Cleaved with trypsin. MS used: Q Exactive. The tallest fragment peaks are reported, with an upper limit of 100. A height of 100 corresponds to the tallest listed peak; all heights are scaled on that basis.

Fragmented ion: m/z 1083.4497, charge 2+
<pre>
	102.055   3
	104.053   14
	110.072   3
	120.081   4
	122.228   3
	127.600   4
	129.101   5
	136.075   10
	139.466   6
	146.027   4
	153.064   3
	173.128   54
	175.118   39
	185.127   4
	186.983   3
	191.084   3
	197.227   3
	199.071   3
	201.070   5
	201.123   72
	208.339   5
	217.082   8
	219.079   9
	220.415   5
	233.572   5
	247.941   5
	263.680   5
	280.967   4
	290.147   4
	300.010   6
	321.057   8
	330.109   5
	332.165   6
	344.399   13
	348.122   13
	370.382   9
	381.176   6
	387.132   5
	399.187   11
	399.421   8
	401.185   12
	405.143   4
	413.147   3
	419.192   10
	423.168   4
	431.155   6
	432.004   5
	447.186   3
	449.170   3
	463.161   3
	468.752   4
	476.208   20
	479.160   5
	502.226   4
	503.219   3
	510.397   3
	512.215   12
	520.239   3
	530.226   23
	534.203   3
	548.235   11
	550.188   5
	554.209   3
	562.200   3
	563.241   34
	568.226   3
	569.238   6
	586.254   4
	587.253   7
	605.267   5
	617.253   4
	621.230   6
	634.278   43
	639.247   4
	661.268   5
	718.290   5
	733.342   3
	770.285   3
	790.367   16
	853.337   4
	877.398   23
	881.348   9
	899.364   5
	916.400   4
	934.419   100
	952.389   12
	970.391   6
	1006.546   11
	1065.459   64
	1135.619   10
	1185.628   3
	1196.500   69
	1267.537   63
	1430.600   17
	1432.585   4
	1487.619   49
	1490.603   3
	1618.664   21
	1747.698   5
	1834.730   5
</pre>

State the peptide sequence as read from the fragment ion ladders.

Neutral mass 2164.885 Da (precursor m/z 1083.4497, 2+).

y series, C-terminal end first, starting from the mass of water plus a proton (19.018):
y1 175.118: +156.100 = R
y2 290.147: +115.029 = D
y(n) 476.208: +186.061 = a mass that would fit W, or A + D, or E + G
y(n) 563.241: +87.033 = S
y(n) 634.278: +71.037 = A
y(n) 733.342: +99.064 = V
y(n) 790.367: +57.025 = G
y(n) 877.398: +87.031 = S
y(n) 934.419: +57.021 = G
y(n) 1065.459: +131.040 = M
y(n) 1196.500: +131.041 = M
y(n) 1267.537: +71.037 = A
y(n) 1430.600: +163.063 = Y
y(n) 1487.619: +57.019 = G
y(n) 1618.664: +131.045 = M
y(n) 1834.730: +216.066 = a mass that would fit D + T, or E + S
Subtracting the last y ion from MH+: 331.16 = a gap, not read here

b ladder (N-terminus first), start = proton (1.007):
b2 201.123: +200.116 = a mass that would fit L/I + S, or T + V
b3 332.165: +131.042 = M
b4 419.192: +87.027 = S
b5 548.235: +129.043 = E
b(n) 899.364: +351.129 = a gap, not read here
b(n) 970.391: +71.027 = A
b(n) 1747.698: +777.307 = a gap, not read here
Mass difference, last b ion to MH+ minus H2O: 400.18 = a gap, not read here

Between the cleavages of b 1747.698 and y 476.208, by the precursor mass: 57.01 = G
Between the cleavages of b 1747.698 and y 290.147, by the precursor mass: 129.05 = E

Result: (200.116 Da)MSEMGYAMMGSGVASGEDR, incomplete where a mass is shown.

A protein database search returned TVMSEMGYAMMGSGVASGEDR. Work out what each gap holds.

Gap 200.116 -> TV (200.116)
Its calculated mass is 2164.890 Da, and the precursor gives 2164.885.

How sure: 99%
Fragment annotation: 934.419 is y10, 201.123 is b2, 1196.500 is y12, 1065.459 is y11, 1267.537 is y13, 173.128 is a2, 1487.619 is y15, 634.278 is y6, 175.118 is y1, 563.241 is y5, 877.398 is y9, 530.226 is b5-H2O, 1618.664 is y16, 476.208 is y4, 1430.600 is y14, 790.367 is y8, 104.053 is imm(M), 348.122 is int MSE, 401.185 is b4-H2O, 952.389 is b9-H2O, 548.235 is b5, 419.192 is b4, 136.075 is imm(Y), 881.348 is b8-H2O, 219.079 is int MS, 217.082 is int SE, 970.391 is b9, 332.165 is b3, 330.109 is int MSE-H2O, 718.290 is b7-H2O, 201.070 is int MS-H2O, 1834.730 is y18, 479.160 is int MSEM, 1747.698 is b18, 661.268 is b6-H2O, 899.364 is b8, 916.400 is y10-H2O, 405.143 is int SEMG, 423.168 is int MGYA, 290.147 is y2, 617.253 is y6-NH3, 733.342 is y7, 520.239 is a5, 447.186 is int VMSE, 102.055 is imm(E), 199.071 is int SE-H2O, 191.084 is int MS-CO